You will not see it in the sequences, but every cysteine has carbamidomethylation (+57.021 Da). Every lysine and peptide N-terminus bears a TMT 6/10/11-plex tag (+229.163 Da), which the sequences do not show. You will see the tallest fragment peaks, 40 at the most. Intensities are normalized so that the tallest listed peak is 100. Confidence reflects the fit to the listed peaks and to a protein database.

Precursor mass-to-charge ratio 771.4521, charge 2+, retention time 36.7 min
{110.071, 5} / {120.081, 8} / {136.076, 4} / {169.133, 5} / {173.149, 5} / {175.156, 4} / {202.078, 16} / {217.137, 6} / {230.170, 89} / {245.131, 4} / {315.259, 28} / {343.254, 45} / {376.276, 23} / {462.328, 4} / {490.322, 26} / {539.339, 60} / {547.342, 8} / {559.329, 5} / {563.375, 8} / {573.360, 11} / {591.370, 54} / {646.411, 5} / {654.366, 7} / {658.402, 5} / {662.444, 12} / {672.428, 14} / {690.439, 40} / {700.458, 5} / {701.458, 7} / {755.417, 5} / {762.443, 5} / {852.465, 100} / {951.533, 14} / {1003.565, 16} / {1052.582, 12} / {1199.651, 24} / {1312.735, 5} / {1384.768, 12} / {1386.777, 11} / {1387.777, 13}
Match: IFTVPTDYK
Estimated confidence: confident
Mods: only the fixed ones | Theoretical neutral mass: 1540.8907 Da | Precursor mass error: -0.7 ppm | Share of listed intensity explained: 83% | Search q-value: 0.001
Labelled peaks: 120.081 = Imm-F, 136.076 = Imm-Y, 230.170 = cleaved tag, 315.259 = a1, 343.254 = b1, 376.276 = y1, 462.328 = a2, 490.322 = b2, 539.339 = y2, 563.375 = a3, 573.360 = b3-18, 591.370 = b3, 654.366 = y3, 662.444 = a4, 672.428 = b4-18, 690.439 = b4, 755.417 = y4, 762.443 = p-18^2, 852.465 = y5, 951.533 = y6, 1003.565 = b7, 1052.582 = y7, 1199.651 = y8

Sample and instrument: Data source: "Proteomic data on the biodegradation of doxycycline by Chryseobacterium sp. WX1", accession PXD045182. Organism: Chryseobacterium sp. P567. Sample details: strain: WX1; material: cells; time: 24 h; medium: doxycycline degradation medium. The digesting enzyme was trypsin. Mass spectrometer: Orbitrap Exploris 480. Fragmentation method: HCD.